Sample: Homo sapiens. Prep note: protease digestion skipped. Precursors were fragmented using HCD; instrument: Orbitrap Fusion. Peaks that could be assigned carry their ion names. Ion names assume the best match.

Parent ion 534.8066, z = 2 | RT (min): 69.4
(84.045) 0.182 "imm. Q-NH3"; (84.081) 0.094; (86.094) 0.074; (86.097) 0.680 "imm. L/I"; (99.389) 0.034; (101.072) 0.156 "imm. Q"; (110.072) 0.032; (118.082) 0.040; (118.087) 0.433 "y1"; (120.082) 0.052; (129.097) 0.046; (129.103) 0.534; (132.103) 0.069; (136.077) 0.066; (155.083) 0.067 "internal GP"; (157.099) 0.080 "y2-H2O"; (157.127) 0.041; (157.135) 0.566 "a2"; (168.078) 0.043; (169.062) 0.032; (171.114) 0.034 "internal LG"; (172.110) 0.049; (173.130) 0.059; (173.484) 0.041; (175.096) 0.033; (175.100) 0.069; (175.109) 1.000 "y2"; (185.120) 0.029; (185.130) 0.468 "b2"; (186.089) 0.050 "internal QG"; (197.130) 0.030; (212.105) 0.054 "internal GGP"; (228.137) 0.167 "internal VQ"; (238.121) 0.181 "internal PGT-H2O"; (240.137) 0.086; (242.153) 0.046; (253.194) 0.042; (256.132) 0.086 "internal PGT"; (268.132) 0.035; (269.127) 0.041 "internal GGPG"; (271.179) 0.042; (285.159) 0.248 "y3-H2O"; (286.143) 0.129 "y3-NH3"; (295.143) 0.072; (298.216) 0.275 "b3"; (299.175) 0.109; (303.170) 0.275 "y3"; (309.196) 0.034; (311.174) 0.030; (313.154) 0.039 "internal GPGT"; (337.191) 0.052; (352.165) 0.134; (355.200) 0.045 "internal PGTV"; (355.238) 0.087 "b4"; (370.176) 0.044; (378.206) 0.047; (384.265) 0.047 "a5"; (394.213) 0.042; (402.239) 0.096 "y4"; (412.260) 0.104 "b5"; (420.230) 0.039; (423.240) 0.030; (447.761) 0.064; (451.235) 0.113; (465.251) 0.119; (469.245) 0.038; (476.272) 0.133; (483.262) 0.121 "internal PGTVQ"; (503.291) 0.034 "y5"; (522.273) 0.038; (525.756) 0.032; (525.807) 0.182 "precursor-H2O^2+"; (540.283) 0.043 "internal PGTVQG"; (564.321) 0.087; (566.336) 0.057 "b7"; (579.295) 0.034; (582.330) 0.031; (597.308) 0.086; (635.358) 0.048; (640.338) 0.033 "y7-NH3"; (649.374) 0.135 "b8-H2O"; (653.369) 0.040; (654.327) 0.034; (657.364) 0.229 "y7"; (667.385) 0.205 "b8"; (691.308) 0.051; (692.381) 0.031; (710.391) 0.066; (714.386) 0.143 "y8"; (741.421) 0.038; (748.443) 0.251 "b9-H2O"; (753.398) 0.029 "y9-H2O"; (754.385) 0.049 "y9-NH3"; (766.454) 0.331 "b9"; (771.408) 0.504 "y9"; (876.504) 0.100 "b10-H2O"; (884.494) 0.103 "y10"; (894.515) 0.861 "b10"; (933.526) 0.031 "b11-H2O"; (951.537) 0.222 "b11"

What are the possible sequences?
- AILGGPGTVQGV: 0.99

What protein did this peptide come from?
Copper chaperone for superoxide dismutase (CCS, O14618), residues 91 to 102.

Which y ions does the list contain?
y1, y2, y3, y4, y5, y7, y8, y9 and y10.